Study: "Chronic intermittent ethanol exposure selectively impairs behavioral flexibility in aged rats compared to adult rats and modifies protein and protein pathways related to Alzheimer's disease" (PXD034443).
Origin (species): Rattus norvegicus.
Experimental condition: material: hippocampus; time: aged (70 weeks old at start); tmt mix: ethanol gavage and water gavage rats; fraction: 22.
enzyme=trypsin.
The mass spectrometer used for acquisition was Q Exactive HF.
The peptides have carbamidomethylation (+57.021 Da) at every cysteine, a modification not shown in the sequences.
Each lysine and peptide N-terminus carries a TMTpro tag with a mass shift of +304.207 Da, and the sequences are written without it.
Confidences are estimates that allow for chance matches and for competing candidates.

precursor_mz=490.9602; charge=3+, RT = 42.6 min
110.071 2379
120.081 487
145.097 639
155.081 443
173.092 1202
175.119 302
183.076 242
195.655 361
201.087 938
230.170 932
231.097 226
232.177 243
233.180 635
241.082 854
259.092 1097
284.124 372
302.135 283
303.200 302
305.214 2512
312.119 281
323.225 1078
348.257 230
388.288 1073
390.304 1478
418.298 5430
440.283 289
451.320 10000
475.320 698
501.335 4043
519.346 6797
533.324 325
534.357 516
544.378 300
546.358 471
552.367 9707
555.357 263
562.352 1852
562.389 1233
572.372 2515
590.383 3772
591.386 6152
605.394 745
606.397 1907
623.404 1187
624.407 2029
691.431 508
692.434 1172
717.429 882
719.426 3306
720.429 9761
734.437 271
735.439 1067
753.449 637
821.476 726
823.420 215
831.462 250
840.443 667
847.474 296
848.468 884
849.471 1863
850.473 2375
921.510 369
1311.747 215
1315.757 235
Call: ITAEEATK
ID confidence: very high, 99%
Mods: only the fixed ones | Elemental formula: C52[13C]14H113N11[15N]4O21 | Error: +0.1 ppm | Share of listed intensity explained: 59% | Bonds covered: 7 of 7 | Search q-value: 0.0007 | Protein match: ATP-dependent 6-phosphofructokinase (Pfkm, A0A0G2KBC7) | Position in protein: 216-223 | Residues the ladder does not order: none
Assigned peaks: internal TA-CO = 145.097; internal TA-H2O = 155.081; internal TA = 173.092; internal AE-H2O = 183.076; internal AE = 201.087; internal EE-CO = 231.097; internal EE-H2O = 241.082; internal EE = 259.092; internal TAE-H2O = 284.124; internal TAE = 302.135; y3-H2O^2 = 303.200; cleaved tag = 305.214; a1 = 390.304; b1 = 418.298; y1 = 451.320; b2-H2O = 501.335; b2 = 519.346; y2-H2O = 534.357; y2 = 552.367; a3 = 562.389; b3-H2O = 572.372; b3 = 590.383; y3-H2O = 605.394; y3 = 623.404; a4 = 691.431; b4 = 719.426; y4-H2O = 734.437; b5 = 848.468